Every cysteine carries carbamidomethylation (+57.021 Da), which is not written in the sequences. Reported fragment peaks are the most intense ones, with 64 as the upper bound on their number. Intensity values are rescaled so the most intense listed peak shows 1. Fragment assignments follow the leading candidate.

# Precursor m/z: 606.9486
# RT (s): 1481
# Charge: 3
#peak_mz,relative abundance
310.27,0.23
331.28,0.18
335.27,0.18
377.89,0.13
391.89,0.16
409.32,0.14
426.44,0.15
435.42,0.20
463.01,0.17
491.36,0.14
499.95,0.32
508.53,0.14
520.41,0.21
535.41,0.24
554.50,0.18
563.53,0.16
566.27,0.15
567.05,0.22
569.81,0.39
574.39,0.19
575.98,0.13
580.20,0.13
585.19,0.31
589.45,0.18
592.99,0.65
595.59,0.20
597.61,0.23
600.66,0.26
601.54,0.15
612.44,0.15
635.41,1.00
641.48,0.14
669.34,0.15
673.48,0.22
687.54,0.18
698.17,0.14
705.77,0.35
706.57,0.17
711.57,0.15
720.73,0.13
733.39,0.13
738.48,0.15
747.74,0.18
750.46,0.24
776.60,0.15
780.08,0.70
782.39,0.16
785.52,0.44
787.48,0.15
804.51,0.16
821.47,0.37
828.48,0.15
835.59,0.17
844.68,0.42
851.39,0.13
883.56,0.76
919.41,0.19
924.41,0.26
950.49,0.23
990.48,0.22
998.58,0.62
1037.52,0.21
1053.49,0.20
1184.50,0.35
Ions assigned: 310.27 y2 +YK; 409.32 y3 +V; 635.41 y5 +PE; 750.46 y6 +D; 821.47 y7 +A; 950.49 y8 +E; 1037.52 y9 +S; 575.98 y10++ +L; 711.57 y12++ +RD; 780.08 y13++ +H; 844.68 y14++ +E; 669.34 b5; 335.27 b5++; 782.39 b6 +L; 391.89 b6++; 435.42 b7++ +S; 998.58 b8 +E; 499.95 b8++; 535.41 b9++ +A; 1184.50 b10 +D; 592.99 b10++; 641.48 b11++ +P; 705.77 b12++ +E; 733.39 y6-NH3; 426.44 b7-H2O++; 520.41 y13+++ or y4-H2O
Ranked matches: {"MEHRDLSEADPEVYK": "99%"}
Modifications: none; Monoisotopic mass: 1817.8254 Da; Mass error: -0.8 ppm; Neutral mass: 1817.824 Da; Residues the ladder does not order: R4-D5, Y14-K15

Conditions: Sample conditions: run type: fraction series; organism: Candidatus Nanohaloarchaeum antarcticus with Halorubrum lacusprofundi (enrichment co-culture); material: cells (whole cell protein extract); extract: SDS-PAGE gel slice, in-gel trypsin digest; fraction: gel slice below 52 kDa. Enzymatic digestion was performed using trypsin. MS instrument: Orbitrap Fusion Lumos. Fragment masses are of low resolution, good to about 0.5 m/z.